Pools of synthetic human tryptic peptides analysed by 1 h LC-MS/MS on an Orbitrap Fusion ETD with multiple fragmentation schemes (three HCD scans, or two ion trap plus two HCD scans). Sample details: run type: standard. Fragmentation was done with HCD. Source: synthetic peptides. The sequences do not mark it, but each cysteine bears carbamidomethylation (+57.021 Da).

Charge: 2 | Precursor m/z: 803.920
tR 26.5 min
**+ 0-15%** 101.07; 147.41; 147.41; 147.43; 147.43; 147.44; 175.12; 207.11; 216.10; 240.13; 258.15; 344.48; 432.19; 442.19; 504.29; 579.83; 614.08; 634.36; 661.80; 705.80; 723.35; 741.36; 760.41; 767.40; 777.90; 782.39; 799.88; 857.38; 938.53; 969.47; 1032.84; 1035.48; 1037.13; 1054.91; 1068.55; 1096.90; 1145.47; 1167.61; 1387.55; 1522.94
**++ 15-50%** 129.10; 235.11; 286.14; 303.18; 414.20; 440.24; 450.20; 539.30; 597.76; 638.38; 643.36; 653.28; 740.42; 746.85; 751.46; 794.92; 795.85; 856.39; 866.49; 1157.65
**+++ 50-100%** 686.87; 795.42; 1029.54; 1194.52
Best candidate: SFSQKYDLVVHQR (0.99)
Mods: none; Molecular formula: C72H111N21O21; Calculated mass: 1605.8263 Da; Bonds covered: 12 of 12; Measured neutral mass: 1605.825 Da; Residues the ladder does not order: none
Peak annotations: 101.07 -> imm Q, 175.12 -> y1, 207.11 -> a2, 216.10 -> internal-SQ, 235.11 -> b2, 303.18 -> y2, 432.19 -> b4-H2O, 440.24 -> y3, 450.20 -> b4, 539.30 -> y4, 634.36 -> y10-H2O^2, 638.38 -> y5, 643.36 -> y10^2, 686.87 -> y11^2, 723.35 -> b6-H2O, 741.36 -> b6, 751.46 -> y6, 760.41 -> y12^2, 794.92 -> p-H2O^2, 795.42 -> p-NH3^2, 856.39 -> b7, 866.49 -> y7, 969.47 -> b8, 1029.54 -> y8, 1068.55 -> b9, 1157.65 -> y9, 1167.61 -> b10